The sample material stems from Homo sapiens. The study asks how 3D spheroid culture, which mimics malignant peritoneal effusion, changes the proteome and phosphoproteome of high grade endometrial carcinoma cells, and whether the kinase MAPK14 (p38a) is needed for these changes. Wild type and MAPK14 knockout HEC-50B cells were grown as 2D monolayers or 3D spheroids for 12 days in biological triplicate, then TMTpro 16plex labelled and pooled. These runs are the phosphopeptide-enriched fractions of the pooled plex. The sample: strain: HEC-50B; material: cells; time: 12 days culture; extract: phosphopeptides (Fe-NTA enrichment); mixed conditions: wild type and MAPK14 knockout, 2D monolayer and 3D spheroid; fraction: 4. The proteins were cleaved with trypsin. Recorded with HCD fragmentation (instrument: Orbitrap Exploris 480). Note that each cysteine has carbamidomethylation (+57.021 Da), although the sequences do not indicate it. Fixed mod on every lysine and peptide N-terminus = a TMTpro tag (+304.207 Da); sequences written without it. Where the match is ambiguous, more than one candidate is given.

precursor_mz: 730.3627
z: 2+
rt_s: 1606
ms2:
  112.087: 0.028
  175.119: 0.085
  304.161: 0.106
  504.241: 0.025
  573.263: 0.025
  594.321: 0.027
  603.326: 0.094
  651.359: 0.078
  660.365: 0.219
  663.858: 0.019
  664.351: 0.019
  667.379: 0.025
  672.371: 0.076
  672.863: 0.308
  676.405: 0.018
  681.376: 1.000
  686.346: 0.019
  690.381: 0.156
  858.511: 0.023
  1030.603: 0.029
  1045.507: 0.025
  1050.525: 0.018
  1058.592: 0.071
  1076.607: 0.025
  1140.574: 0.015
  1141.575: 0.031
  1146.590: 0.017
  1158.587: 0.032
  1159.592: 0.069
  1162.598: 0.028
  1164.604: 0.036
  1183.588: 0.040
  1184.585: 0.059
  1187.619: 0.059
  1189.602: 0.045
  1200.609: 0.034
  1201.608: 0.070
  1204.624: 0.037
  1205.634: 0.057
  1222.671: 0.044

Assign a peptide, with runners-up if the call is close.
  AGSRLS[Phospho]AEER (confidence 0.99)

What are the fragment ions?
681.376 is precursor-H3PO4++, 304.161 is y2, 175.119 is y1, 1058.592 is b8-H3PO4, 1187.619 is b9-H3PO4, 112.087 is imm(R-NH3), 594.321 is b9-H3PO4++, 504.241 is y4, 573.263 is y5-H3PO4, 858.511 is b6-H3PO4, 686.346 is y6-H3PO4, 676.405 is b4

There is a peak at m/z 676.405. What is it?
The peak at m/z 676.405 is the ion b4, which here means the first 4 residues (AGSR), charge 1+.